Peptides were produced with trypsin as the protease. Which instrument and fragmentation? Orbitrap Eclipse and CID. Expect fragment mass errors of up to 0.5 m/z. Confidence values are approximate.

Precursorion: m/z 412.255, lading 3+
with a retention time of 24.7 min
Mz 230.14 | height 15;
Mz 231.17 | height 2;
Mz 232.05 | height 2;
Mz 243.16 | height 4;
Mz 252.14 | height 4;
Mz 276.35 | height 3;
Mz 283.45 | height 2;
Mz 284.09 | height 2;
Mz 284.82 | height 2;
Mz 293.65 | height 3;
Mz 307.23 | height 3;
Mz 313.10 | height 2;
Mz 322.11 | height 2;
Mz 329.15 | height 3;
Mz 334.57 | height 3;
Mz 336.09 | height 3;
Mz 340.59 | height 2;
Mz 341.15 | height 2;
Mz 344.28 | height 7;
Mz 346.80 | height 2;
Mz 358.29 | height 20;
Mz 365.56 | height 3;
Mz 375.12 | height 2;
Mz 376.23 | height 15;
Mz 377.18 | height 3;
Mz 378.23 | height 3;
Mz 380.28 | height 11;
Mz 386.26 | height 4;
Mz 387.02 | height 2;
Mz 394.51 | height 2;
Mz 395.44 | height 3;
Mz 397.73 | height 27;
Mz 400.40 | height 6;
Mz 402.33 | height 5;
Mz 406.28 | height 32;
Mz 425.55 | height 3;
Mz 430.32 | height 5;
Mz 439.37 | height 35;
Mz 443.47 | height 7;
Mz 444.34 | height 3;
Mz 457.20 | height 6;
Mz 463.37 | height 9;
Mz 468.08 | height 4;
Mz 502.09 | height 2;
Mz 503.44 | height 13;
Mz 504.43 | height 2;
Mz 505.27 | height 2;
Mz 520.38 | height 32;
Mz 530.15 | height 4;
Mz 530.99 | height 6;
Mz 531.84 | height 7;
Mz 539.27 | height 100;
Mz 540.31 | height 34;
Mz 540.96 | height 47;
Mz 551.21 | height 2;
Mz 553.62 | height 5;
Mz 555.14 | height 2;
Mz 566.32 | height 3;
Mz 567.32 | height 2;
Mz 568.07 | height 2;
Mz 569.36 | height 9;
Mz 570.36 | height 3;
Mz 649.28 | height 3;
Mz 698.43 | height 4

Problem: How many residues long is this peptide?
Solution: 7 amino acid residues.

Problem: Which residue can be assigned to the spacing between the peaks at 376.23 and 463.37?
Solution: The difference is 87.14, which corresponds to serine (S), residue mass 87.03.

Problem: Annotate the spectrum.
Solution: 358.29: b4²⁺ or y1-H2O | 376.23: y1 | 377.18: y1+i | 406.28: parent-H2O³⁺ | 463.37: y2 | 503.44: y3-NH3 | 504.43: y3-NH3+i | 520.38: y3 | 569.36: b3-NH3 | 570.36: b3-NH3+i

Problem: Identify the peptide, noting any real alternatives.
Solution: [TMT6plex]-VRTEGSK[TMT6plex]
Certainty: 99%

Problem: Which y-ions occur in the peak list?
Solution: y1, y2 and y3.

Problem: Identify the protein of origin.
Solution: Vascular cell adhesion protein 1 (Vcam1, P29533), residues 71 to 77 (other genes whose proteins hold it: 1).